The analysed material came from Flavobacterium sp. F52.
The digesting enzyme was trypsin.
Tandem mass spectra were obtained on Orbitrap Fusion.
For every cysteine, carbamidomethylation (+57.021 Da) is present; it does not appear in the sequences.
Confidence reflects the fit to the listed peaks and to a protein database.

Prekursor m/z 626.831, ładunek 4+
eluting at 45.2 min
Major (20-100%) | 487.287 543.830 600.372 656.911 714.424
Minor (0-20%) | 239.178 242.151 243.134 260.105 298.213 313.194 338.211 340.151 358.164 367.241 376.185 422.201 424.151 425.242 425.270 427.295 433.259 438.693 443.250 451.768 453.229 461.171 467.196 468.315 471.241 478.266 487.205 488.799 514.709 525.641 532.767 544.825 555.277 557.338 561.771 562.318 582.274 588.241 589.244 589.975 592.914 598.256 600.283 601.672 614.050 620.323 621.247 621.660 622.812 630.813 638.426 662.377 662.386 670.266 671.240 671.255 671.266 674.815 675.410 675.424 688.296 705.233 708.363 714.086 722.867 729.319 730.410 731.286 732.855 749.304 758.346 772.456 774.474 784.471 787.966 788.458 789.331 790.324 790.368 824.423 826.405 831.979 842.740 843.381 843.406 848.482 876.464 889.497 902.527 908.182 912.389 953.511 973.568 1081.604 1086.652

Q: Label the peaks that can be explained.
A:
425.270	y3
562.318	y4
675.410	y5
338.211	y5++
774.474	y6
902.527	y8
451.768	y8++
973.568	y9
487.287	y9++
1086.652	y10
543.830	y10++
600.372	y11++
656.911	y12++
714.424	y13++
787.966	y14++
525.641	y14+++
243.134	b2
358.164	b3
471.241	b4
600.283	b5
729.319	b6
843.381	b7
443.250	y8-NH3++
340.151	b3-H2O
453.229	b4-H2O
582.274	b5-H2O
912.389	b8-H2O
242.151	int(LAG)
298.213	int(ILA)
376.185	int(FDI)
487.205	int(DLEE)

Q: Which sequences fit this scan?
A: EIDLEENSFDIILAGAVLHHLR
Confidence in the match: very high

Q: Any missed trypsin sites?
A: It has none.

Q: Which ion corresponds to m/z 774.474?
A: Peak m/z 774.474 -> y6: the last 6 residues (VLHHLR), charge 1+.

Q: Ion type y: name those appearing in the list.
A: y3, y4, y5, y6, y8, y9, y10, y11, y12, y13 and y14.